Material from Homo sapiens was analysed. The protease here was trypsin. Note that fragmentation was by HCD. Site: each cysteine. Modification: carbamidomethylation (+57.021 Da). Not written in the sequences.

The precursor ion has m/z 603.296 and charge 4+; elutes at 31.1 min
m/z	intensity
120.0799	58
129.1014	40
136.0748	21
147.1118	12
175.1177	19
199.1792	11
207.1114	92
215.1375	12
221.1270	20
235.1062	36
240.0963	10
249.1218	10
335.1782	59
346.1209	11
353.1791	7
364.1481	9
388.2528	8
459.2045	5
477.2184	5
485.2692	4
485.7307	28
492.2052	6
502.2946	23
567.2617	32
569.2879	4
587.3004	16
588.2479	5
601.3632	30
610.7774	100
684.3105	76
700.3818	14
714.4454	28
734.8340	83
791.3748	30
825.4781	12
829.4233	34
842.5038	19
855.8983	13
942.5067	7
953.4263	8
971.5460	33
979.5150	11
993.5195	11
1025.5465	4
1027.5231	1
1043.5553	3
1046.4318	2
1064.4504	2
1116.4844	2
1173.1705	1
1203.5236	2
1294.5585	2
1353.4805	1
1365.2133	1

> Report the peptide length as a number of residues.
20 residues long.

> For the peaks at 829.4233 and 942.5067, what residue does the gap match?
Gap 113.0834: leucine or isoleucine (L/I), residue mass 113.0841.

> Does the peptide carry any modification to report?
None to report.

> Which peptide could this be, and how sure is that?
IKSEEIEITFSYWDGSGHRR [almost certain]

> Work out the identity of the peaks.
610.7774 (y10(2+)), 207.1114 (int FS-28), 734.8340 (y12(2+)), 684.3105 (y11(2+)), 335.1782 (y6(2+)), 120.0799 (Imm-F), 235.1062 (int FS), 829.4233 (b7), 567.2617 (y9(2+)), 791.3748 (y13(2+)), 485.7307 (y8(2+)), 136.0748 (Imm-Y), 221.1270 (int TF-28), 175.1177 (y1), 587.3004 (b5), 700.3818 (b6), 855.8983 (y14(2+)), 215.1375 (int IT), 346.1209 (int SEE), 249.1218 (int TF), 953.4263 (y8-17), 942.5067 (b8), 477.2184 (y8-17(2+)), 459.2045 (int SEEI), 1025.5465 (b9-18), 569.2879 (b5-18), 1043.5553 (b9), 1203.5236 (y10-17), 1116.4844 (y9-17)